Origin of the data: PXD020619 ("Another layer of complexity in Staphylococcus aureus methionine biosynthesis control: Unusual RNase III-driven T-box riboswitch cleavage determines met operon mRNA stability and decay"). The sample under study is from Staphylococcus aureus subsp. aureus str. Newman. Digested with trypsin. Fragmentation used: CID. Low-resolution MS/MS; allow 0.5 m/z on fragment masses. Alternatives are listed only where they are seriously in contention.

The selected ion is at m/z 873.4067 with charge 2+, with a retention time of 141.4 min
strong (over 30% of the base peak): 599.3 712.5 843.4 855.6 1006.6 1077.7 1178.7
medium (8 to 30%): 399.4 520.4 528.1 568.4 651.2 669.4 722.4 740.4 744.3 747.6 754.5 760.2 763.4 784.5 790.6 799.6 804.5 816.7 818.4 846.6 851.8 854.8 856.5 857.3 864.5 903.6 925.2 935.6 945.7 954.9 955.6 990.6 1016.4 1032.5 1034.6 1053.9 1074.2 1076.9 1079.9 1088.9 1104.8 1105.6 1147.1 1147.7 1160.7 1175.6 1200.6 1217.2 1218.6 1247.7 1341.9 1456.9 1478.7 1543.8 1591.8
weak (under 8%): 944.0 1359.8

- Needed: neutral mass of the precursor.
  That works out to 1744.799 Da: (m/z − 1.00728) × 2.

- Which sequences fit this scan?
  AMSDYTAYMLAEMLK[+8.0142], probability 99%

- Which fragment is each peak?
  y(3) at 399.4, b(5) at 568.4, y(5) at 599.3, b(6) at 669.4, y(6) at 712.5, b(7)-H2O at 722.4, b(7) at 740.4, y(7) at 843.4, precursor-H2O(2+) at 864.5, b(8) at 903.6, y(8) at 1006.6, b(9) at 1034.6, y(9) at 1077.7, b(10) at 1147.7, y(10)-H2O at 1160.7, y(10) at 1178.7, b(11)-H2O at 1200.6, b(11) at 1218.6, y(11) at 1341.9, y(12) at 1456.9, b(13) at 1478.7, y(13) at 1543.8, b(14) at 1591.8

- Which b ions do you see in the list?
  b5, b6, b7, b8, b9, b10, b11, b13 and b14.

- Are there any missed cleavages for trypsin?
  No.

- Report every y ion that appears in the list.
  y3, y5, y6, y7, y8, y9, y10, y11, y12 and y13.

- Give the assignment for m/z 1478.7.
  m/z 1478.7 is labelled b(13), which refers to the first 13 residues (AMSDYTAYMLAEM), charge 1+.